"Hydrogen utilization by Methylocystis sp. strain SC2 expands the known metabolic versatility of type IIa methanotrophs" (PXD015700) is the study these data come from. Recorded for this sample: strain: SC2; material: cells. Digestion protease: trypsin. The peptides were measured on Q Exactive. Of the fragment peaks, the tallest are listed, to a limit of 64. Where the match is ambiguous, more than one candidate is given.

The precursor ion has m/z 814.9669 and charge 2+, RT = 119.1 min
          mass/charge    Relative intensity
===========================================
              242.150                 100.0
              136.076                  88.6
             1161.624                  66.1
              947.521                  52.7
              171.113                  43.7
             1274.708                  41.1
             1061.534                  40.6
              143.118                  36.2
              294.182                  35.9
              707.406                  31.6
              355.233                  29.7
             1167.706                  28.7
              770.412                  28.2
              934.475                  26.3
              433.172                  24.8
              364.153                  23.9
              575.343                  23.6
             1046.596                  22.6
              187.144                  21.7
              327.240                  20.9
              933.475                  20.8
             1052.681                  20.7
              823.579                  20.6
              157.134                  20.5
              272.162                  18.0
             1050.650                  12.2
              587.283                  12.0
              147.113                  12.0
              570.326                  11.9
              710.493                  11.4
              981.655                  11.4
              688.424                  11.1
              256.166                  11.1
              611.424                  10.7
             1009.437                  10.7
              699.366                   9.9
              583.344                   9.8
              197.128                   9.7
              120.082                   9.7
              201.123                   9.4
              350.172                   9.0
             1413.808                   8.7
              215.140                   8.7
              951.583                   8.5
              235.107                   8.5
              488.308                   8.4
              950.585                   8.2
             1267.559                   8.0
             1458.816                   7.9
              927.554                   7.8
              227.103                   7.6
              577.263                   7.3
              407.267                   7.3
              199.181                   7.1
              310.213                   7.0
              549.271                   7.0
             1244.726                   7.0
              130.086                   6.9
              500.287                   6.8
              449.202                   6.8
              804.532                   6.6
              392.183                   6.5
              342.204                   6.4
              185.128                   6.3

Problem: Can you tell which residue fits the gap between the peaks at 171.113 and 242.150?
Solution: The observed gap, 71.037, agrees with the residue mass of alanine (A), 71.037.

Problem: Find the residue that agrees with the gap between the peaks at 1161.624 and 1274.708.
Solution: Gap: 113.084 | Match: leucine or isoleucine (L/I) | Residue mass: 113.084

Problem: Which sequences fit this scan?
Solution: VAALLDVMQISDIIK (firm, 99%)

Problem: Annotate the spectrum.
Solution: 242.150 [b3], 1161.624 [y10], 947.521 [y8], 171.113 [b2], 1274.708 [y11], 143.118 [a2], 355.233 [b4], 575.343 [y5], 1046.596 [y9], 327.240 [a4], 147.113 [y1], 688.424 [y6], 256.166 [internal AAL], 583.344 [b6], 488.308 [y4], 1458.816 [y13], 130.086 [y1-NH3], 342.204 [internal LLD]

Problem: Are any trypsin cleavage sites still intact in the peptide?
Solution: No missed cleavages.

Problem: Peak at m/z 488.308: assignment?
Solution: m/z 488.308 represents y4, namely the last 4 residues (DIIK), charge 1+.